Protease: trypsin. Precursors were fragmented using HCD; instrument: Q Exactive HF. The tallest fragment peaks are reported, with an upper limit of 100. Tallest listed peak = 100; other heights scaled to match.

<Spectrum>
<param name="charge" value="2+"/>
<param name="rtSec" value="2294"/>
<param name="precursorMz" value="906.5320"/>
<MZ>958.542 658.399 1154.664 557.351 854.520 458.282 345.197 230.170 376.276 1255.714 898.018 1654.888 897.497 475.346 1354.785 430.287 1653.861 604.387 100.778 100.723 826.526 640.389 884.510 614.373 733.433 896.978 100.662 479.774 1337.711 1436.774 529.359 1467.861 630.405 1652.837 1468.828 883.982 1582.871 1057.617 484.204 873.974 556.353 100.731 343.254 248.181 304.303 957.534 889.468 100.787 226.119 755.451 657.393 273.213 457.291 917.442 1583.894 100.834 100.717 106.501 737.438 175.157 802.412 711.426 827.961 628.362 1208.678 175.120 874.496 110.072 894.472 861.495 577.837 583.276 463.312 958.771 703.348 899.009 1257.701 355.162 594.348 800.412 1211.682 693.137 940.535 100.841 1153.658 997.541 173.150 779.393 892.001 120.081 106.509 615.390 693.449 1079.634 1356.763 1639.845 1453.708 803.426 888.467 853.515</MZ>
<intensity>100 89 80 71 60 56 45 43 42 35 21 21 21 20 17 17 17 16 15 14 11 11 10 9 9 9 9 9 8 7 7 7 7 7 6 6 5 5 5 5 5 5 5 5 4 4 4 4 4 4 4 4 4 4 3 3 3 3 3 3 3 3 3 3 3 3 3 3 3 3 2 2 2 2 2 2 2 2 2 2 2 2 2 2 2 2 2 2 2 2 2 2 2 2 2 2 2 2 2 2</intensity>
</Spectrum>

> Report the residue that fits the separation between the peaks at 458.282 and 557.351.
The match is valine (V): gap 99.069, residue mass 99.068.

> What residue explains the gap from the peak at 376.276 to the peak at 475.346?
The residue matching the gap of 99.070 is valine (V), residue mass 99.068.

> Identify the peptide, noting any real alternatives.
[TMT6plex]-DIVTPVPQEEVK[TMT6plex]
Estimated probability: 0.99
Other candidates: nothing close

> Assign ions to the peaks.
y1 +K[TMT6plex] (376.276), y2 +V (475.346), y3 +E (604.387), y4 +E (733.433), y5 +Q (861.495), y6 +P (958.542), y6²⁺ (479.774), y7 +V (1057.617), y8 +P (1154.664), y8²⁺ (577.837), y9 +T (1255.714), y9²⁺ (628.362), y10 +V (1354.785), y11 +I (1467.861), b1 +[TMT6plex]-D (345.197), b2 +I (458.282), b3 +V (557.351), b4 +T (658.399), b5 +P (755.451), b6 +V (854.520), b8 +PQ (1079.634), b9 +E (1208.678), b10 +E (1337.711), b11 +V (1436.774), y6-H2O (940.535), b4-H2O (640.389), b5-H2O (737.438), a2 (430.287), a3 (529.359), a4 (630.405), a6 (826.526), parent-NH3²⁺ (898.018), internal PQ (226.119), internal PQE (355.162), internal PQEE (484.204), internal PQEEV (583.276), tag ion (230.170)
Apparently also in the isolation window: [TMT6plex]-DTEQVDNWMSK[TMT6plex], 2+, precursor 905.96. Ions: y2 (463.312), y3 (594.348), b4 (703.348), b5 (802.412), y5 (894.472), b6 (917.442)